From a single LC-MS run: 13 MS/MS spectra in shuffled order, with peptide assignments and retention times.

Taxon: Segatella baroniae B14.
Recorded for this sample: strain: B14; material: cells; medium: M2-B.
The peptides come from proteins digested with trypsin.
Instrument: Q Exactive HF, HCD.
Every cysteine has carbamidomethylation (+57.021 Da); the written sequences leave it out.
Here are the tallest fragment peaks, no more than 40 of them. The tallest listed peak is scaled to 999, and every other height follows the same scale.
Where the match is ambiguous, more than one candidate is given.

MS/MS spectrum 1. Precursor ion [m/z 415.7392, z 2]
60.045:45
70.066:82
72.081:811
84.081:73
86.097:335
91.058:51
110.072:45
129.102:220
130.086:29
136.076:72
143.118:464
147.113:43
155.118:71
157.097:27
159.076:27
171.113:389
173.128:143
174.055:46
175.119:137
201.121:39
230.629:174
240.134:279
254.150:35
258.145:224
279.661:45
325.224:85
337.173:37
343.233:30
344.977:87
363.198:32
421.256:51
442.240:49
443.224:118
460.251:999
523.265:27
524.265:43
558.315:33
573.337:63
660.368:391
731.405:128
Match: VASIPTSR - secure, 99%
Annotated peaks: imm(S) (60.045), imm(P) (70.066), imm(V) (72.081), imm(L/I) (86.097), a2 (143.118), internal AS (159.076), b2 (171.113), internal SI-28 (173.128), y1 (175.119), internal SI (201.121), y4^2 (230.629), b3-18 (240.134), b3 (258.145), y3 (363.198), y4-18 (442.240), y4-17 (443.224), y4 (460.251), y5 (573.337), y6 (660.368), y7 (731.405)
Eluted at 32.7 min

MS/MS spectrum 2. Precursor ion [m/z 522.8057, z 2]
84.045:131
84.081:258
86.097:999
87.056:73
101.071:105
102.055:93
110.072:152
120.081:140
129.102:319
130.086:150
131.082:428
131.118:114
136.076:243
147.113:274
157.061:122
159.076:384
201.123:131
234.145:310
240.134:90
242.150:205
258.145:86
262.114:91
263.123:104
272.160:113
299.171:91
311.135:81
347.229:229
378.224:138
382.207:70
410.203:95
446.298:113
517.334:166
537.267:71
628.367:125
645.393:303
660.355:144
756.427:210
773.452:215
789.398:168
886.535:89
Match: SALQQAVISK - secure, 99%
Annotated peaks: imm(Q-17) (84.045), imm(K-17) (84.081), imm(L/I) (86.097), imm(Q) (101.071), y1-18 (129.102), y1-17 (130.086), a2 (131.082), y1 (147.113), b2 (159.076), internal IS (201.123), y2 (234.145), internal LQ (242.150), b3 (272.160), internal QAV (299.171), y3 (347.229), y7-18^2 (378.224), b4-18 (382.207), y4 (446.298), y5 (517.334), y6-17 (628.367), y6 (645.393), y7-17 (756.427), y7 (773.452), y8 (886.535)
Eluted at 42.2 min

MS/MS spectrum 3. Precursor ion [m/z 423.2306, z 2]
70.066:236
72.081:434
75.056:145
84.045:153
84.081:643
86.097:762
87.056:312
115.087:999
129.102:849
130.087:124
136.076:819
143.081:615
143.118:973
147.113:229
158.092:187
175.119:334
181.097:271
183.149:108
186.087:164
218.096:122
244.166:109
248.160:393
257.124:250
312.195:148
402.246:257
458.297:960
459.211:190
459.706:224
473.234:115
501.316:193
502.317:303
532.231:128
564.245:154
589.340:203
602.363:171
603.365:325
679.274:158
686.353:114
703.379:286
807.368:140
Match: AANMPITK - secure, 99%
Annotated peaks: imm(P) (70.066), imm(K-17) (84.081), imm(L/I) (86.097), imm(N) (87.056), a2 (115.087), y1-18 (129.102), y1-17 (130.087), b2 (143.081), y1 (147.113), y2 (248.160), b3 (257.124), y4 (458.297), y5 (589.340), y6-17 (686.353), y6 (703.379)
Eluted at 32.9 min

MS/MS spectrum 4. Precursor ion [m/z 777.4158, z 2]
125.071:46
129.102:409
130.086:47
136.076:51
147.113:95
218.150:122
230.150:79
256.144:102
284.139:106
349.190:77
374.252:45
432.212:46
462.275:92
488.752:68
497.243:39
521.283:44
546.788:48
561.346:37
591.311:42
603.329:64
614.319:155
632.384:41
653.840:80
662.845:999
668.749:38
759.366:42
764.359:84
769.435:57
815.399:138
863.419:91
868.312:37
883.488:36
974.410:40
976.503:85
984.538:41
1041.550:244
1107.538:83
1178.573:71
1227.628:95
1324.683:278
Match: TKPWGTNHAVLMAK - secure, 99%
Annotated peaks: y1-18 (129.102), y1-17 (130.086), y1 (147.113), y2 (218.150), b2 (230.150), internal PW-28 (256.144), internal PW (284.139), y3 (349.190), y4 (462.275), b9^2 (497.243), y10^2 (521.283), b10^2 (546.788), y5 (561.346), b11^2 (603.329), y11^2 (614.319), y6 (632.384), y12-18^2 (653.840), y12^2 (662.845), y7 (769.435), y8 (883.488), y9 (984.538), y10 (1041.550), y11 (1227.628), y12 (1324.683)
Eluted at 44.1 min

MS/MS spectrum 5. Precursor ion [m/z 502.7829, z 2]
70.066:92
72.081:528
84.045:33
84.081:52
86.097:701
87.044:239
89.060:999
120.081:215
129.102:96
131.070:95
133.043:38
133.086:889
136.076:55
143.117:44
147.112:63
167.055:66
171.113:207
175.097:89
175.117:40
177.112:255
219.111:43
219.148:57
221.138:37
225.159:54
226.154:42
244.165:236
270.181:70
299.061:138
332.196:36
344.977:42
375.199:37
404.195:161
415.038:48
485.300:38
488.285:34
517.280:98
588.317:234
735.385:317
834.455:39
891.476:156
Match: IGVFALCPK - secure, 99%
Annotated peaks: imm(P) (70.066), imm(V) (72.081), imm(K-17) (84.081), imm(L/I) (86.097), imm(F) (120.081), y1-18 (129.102), imm(C(cam)) (133.043), a2 (143.117), y1 (147.112), b2 (171.113), internal FA (219.111), y2-18 (226.154), y2 (244.165), b3 (270.181), internal FAL (332.196), internal GVFA (375.199), y3 (404.195), b5 (488.285), y4 (517.280), y5 (588.317), y6 (735.385), y7 (834.455), y8 (891.476)
Eluted at 63.3 min

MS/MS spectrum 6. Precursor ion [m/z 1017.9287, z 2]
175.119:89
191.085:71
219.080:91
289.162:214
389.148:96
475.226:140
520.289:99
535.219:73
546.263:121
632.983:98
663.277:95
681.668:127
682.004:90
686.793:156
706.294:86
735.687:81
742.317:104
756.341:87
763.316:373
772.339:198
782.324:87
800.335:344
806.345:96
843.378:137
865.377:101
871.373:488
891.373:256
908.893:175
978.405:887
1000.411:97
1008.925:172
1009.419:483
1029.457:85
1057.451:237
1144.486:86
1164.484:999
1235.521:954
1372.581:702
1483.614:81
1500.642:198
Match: SMSTQQHAWSQGCAGENR - secure, 99%
Annotated peaks: y1 (175.119), a2 (191.085), b2 (219.080), y2 (289.162), b4-18 (389.148), y4 (475.226), b5 (535.219), y5 (546.263), b6 (663.277), y12^2 (686.793), y6 (706.294), y13-17^2 (742.317), y7 (763.316), a7 (772.339), b7-18 (782.324), b7 (800.335), y14-17^2 (806.345), a8 (843.378), y15^2 (865.377), b8 (871.373), y8 (891.373), y16^2 (908.893), y9 (978.405), prec-18^2 (1008.925), prec-17^2 (1009.419), a9 (1029.457), b9 (1057.451), b10 (1144.486), y10 (1164.484), y11 (1235.521), y12 (1372.581), y13-17 (1483.614), y13 (1500.642)
Eluted at 35.4 min

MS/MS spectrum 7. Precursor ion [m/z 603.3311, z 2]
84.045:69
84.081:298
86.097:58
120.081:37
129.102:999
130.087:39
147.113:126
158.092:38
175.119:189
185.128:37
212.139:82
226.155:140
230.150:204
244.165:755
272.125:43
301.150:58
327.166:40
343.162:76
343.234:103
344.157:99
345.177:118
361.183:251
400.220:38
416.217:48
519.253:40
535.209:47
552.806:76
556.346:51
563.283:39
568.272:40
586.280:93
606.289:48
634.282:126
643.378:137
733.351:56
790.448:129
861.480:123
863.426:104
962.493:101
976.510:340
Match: TKDAFSGGVVPK - secure, 99%
Annotated peaks: imm(K-17) (84.081), imm(F) (120.081), y1-18 (129.102), y1-17 (130.087), y1 (147.113), b2-18 (212.139), y2-18 (226.155), b2 (230.150), y2 (244.165), internal SGGV (301.150), b3-18 (327.166), y3 (343.234), b3 (345.177), b4 (416.217), y11^2 (552.806), y6 (556.346), b5 (563.283), y7 (643.378), y8 (790.448), y9 (861.480), b9 (863.426), b10 (962.493), y10 (976.510)
Eluted at 40.7 min

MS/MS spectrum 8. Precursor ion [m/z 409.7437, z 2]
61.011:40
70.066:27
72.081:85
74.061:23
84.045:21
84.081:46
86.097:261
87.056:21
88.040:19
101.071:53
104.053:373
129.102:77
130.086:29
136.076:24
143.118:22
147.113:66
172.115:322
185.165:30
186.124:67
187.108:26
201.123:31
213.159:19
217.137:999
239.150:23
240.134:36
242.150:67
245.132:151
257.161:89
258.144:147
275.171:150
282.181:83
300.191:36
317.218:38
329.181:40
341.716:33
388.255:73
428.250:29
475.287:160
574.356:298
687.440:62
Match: MIVSIQK - secure, 99%
Annotated peaks: imm(V) (72.081), imm(Q-17) (84.045), imm(K-17) (84.081), imm(L/I) (86.097), imm(Q) (101.071), imm(M) (104.053), y1-18 (129.102), y1-17 (130.086), y1 (147.113), internal IV-28 (185.165), internal VS (187.108), internal SI (201.123), internal IV (213.159), a2 (217.137), internal IQ (242.150), b2 (245.132), y2-18 (257.161), y2-17 (258.144), y2 (275.171), internal IVS-18 (282.181), internal IVS (300.191), internal SIQ (329.181), y3 (388.255), internal VSIQ (428.250), y4 (475.287), y5 (574.356), y6 (687.440)
Eluted at 45.7 min

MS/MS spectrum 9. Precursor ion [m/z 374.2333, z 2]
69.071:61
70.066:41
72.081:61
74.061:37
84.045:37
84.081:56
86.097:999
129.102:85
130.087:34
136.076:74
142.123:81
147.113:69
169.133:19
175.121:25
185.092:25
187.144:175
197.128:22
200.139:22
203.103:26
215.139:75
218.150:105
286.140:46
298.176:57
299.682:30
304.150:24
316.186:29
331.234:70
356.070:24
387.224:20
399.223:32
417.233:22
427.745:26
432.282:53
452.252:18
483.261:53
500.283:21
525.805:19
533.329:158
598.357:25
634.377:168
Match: ITTTLAK - secure, 99%
Annotated peaks: imm(T) (74.061), imm(K-17) (84.081), imm(L/I) (86.097), y1-18 (129.102), y1-17 (130.087), y1 (147.113), internal TT-18 (185.092), a2 (187.144), b2-18 (197.128), y2-18 (200.139), internal TT (203.103), b2 (215.139), y2 (218.150), internal TTT-18 (286.140), b3-18 (298.176), internal TTT (304.150), b3 (316.186), y3 (331.234), internal TTLA (387.224), b4-18 (399.223), b4 (417.233), y4 (432.282), y5 (533.329), y6 (634.377)
Eluted at 32.6 min

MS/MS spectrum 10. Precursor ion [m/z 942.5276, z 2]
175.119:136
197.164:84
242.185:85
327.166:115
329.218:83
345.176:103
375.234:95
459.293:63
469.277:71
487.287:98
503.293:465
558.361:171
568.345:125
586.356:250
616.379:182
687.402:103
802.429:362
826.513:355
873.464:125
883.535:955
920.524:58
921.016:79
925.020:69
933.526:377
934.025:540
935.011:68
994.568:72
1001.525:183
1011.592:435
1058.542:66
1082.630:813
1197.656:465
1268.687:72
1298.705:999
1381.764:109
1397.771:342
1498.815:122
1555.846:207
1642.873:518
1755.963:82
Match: KISGTVTDAQGPIIGATVR - secure, 99%
Annotated peaks: y1 (175.119), b2 (242.185), b3 (329.218), internal SGTV (345.176), y3 (375.234), a5 (459.293), b5-18 (469.277), b5 (487.287), y5 (503.293), a6 (558.361), b6-18 (568.345), b6 (586.356), y6 (616.379), b7 (687.402), b8 (802.429), y8 (826.513), b9 (873.464), y9 (883.535), prec-18^2 (933.526), prec-17^2 (934.025), y10-17 (994.568), b10 (1001.525), y10 (1011.592), b11 (1058.542), y11 (1082.630), y12 (1197.656), b13 (1268.687), y13 (1298.705), b14 (1381.764), y14 (1397.771), y15 (1498.815), y16 (1555.846), y17 (1642.873), y18 (1755.963)
Eluted at 53.2 min

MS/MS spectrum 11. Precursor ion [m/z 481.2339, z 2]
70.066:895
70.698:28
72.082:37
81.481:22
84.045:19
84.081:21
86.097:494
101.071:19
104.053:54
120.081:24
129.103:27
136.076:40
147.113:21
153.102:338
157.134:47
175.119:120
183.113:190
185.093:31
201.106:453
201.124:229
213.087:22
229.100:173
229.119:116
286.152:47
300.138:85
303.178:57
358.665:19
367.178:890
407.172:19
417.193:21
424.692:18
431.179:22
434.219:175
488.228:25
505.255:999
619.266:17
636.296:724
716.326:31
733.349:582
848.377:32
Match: LDPMAMQR - secure, 99%
Annotated peaks: imm(P) (70.066), imm(Q-17) (84.045), imm(L/I) (86.097), imm(Q) (101.071), imm(M) (104.053), y1 (175.119), internal DP-28 (185.093), internal PM-28 (201.106), a2 (201.124), internal DP (213.087), internal PM (229.100), b2 (229.119), y2-17 (286.152), internal PMA (300.138), y2 (303.178), y6-17^2 (358.665), y6^2 (367.178), y3-17 (417.193), y7^2 (424.692), internal PMAM (431.179), y3 (434.219), y4-17 (488.228), y4 (505.255), y5-17 (619.266), y5 (636.296), y6-17 (716.326), y6 (733.349), y7 (848.377)
Eluted at 47.0 min

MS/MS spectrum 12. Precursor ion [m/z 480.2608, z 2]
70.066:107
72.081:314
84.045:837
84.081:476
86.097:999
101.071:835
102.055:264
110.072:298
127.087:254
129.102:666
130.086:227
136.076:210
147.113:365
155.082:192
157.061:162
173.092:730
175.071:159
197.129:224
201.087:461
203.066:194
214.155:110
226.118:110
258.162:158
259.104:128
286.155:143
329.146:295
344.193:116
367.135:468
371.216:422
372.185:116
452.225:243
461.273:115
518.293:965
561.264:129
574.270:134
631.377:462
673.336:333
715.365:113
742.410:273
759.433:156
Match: AEQIGSNIK - secure, 99%
Annotated peaks: imm(E-18) (84.045), imm(K-17) (84.081), imm(L/I) (86.097), imm(Q) (101.071), imm(E) (102.055), y1-18 (129.102), y1-17 (130.086), y1 (147.113), a2 (173.092), b2 (201.087), internal GSN (259.104), b3 (329.146), y7-18^2 (371.216), internal IGSN (372.185), y4 (461.273), y5 (518.293), y6 (631.377), y7-17 (742.410), y7 (759.433)
Eluted at 32.7 min

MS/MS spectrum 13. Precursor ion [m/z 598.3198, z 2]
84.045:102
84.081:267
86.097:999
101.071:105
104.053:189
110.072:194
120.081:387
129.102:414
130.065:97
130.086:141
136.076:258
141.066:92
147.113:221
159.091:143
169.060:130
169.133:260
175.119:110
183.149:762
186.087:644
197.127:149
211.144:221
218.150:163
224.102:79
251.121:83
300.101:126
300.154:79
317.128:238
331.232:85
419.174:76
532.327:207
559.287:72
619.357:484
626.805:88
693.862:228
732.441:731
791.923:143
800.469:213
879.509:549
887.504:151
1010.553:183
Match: ANMFLSPLFR - secure, 99%
Annotated peaks: imm(L/I) (86.097), imm(M) (104.053), imm(F) (120.081), b2-17 (169.060), y1 (175.119), internal PL-28 (183.149), b2 (186.087), internal PL (211.144), b3-17 (300.101), b3 (317.128), y4 (532.327), y5 (619.357), y6 (732.441), y7 (879.509), y8 (1010.553)
Eluted at 79.5 min